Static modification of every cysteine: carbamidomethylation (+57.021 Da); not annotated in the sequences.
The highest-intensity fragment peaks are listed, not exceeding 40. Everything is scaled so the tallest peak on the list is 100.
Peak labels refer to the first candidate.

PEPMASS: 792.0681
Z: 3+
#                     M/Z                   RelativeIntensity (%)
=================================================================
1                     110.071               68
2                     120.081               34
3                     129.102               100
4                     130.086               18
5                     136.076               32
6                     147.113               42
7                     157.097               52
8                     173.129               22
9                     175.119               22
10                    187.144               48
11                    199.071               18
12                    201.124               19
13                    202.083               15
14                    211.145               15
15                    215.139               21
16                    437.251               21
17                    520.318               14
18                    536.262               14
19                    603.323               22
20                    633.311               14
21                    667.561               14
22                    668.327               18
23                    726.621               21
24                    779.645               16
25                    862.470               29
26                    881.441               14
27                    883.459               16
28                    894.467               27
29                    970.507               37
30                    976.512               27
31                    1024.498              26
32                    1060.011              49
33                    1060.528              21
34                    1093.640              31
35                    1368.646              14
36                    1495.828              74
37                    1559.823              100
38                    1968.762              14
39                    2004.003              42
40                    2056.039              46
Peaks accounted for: 147.11 is y1+ +K; 1559.82 is y13+; 894.47 is y15++ +DL; 2004.00 is y17+ +SE; 1060.01 is y18++ +D; 157.10 is b2+ +GV; 130.09 is y1-NH3+; 1495.83 is y13-CH4SO+; 862.47 is y15-CH4SO++; 129.10 is a2+
Matches:
* GVVDSEDLPLNISREM[Oxidation]LQQSK, speculative, 35%
Measured neutral mass: 2373.182 Da

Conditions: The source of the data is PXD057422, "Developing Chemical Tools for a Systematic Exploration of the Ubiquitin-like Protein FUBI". Sample source (organism): Homo sapiens. Recorded for this sample: strain: HEK293T; material: cell lysate pulldown; extract: neutravidin affinity pulldown. Digestion protease: trypsin. Note that the instrument was Orbitrap Exploris 480. Where isotope peaks gave a fragment's charge, it was converted to its singly charged m/z.